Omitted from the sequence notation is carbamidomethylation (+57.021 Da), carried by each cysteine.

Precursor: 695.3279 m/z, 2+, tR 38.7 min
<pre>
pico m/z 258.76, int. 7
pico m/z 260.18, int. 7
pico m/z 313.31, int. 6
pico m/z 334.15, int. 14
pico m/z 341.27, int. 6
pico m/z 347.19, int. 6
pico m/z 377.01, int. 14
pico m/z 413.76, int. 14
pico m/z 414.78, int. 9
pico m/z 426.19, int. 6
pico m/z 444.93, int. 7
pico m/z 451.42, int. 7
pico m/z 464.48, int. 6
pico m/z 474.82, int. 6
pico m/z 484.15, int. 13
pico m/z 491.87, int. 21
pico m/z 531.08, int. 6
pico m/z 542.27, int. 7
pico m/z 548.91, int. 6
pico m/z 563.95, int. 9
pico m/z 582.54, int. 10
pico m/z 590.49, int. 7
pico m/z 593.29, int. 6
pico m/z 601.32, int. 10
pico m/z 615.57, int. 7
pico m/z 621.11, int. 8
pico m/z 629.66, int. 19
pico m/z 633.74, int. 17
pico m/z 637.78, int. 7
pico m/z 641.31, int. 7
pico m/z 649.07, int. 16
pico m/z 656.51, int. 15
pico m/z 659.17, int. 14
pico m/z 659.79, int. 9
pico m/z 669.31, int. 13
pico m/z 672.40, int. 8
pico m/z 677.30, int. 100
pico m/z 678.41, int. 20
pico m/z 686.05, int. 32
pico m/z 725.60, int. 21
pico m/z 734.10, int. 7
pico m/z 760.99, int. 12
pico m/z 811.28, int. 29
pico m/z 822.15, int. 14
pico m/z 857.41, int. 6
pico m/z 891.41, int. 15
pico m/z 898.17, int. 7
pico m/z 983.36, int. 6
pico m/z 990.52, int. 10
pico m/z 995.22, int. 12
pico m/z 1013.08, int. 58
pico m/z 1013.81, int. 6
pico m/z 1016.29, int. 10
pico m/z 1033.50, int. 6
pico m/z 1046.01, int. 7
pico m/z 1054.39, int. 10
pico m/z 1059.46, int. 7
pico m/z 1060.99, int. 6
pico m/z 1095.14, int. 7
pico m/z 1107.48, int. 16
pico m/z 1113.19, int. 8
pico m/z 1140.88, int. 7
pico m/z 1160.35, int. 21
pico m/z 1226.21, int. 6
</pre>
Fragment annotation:
- 811.28: y7
- 1013.08: y9
- 1160.35: y10
- 377.01: b3
- 491.87: b4
- 995.22: y9-H2O
- 474.82: b4-NH3
- 822.15: b7-NH3
- 1113.19: b10-NH3
- 686.05: parent-H2O 2+
Proposed peptide: NDFDSLM(ox)SGFLK 99%
Molecular formula: C61H92N14O21S; Precursor error: +9.4 ppm; Intensity explained: 27%; Cleavages seen: 4 of 11; From protein: S1 RNA binding domain protein (C8U37_10341, A0A2T5IPA4); Organism: Trichococcus patagoniensis; Measured neutral mass: 1388.641 Da; Residues the ladder does not order: N1-D2, L6-K12

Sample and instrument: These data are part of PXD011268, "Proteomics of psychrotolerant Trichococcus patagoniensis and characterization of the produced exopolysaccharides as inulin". Source species: Trichococcus patagoniensis. Conditions of this sample: strain: DSM 18806T; material: cells; treatment: growth at 30 °C; extract: French press lysate, in-gel tryptic digest; fraction: gel slice d. Proteins were subjected to digestion with trypsin. The spectra come from LTQ Orbitrap, and fragmentation was by CID. Fragment masses are of low resolution, good to about 0.5 m/z.